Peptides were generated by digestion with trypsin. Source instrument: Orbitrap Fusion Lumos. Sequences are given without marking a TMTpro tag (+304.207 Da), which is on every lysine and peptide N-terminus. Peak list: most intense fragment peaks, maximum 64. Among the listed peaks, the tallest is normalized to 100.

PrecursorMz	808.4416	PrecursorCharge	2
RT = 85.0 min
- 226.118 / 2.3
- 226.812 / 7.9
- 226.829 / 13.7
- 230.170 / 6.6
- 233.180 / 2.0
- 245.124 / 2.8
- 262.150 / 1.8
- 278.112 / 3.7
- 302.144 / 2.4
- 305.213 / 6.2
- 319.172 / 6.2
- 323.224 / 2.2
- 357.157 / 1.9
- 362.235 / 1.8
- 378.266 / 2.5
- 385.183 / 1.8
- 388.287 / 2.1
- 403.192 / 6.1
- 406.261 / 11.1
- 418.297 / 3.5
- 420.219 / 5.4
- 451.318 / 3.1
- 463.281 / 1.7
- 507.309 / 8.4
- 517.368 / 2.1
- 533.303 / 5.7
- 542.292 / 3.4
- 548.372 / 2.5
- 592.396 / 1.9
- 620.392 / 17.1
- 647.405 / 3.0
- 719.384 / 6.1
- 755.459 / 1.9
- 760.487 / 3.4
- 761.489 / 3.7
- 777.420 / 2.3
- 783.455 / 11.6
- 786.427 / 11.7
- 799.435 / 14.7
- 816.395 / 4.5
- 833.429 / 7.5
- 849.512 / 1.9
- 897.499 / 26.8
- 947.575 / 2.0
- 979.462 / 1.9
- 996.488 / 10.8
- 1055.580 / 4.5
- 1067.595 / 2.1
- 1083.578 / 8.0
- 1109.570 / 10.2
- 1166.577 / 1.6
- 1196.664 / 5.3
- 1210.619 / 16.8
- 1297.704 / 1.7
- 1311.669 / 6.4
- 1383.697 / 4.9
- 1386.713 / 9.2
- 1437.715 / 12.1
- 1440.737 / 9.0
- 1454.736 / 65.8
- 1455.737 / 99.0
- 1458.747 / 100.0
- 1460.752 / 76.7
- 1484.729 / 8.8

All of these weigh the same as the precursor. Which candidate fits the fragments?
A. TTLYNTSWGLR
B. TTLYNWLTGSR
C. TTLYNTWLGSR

B = TTLYNWLTGSR. The matched b and y ions number 10 for A, 17 for B and 13 for C.

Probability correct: 99%
Fragment ions:
245.124 y2-NH3
262.150 y2
302.144 y3-NH3
305.213 tag ion
319.172 y3
378.266 a1
403.192 y4-NH3
406.261 b1
420.219 y4
507.309 b2
533.303 y5
592.396 a3
620.392 b3
719.384 y6
755.459 a4
783.455 b4
799.435 parent-H2O^2
816.395 y7-NH3
833.429 y7
897.499 b5
979.462 y8-NH3
996.488 y8
1055.580 a6
1083.578 b6
1109.570 y9
1196.664 b7
1210.619 y10
1297.704 b8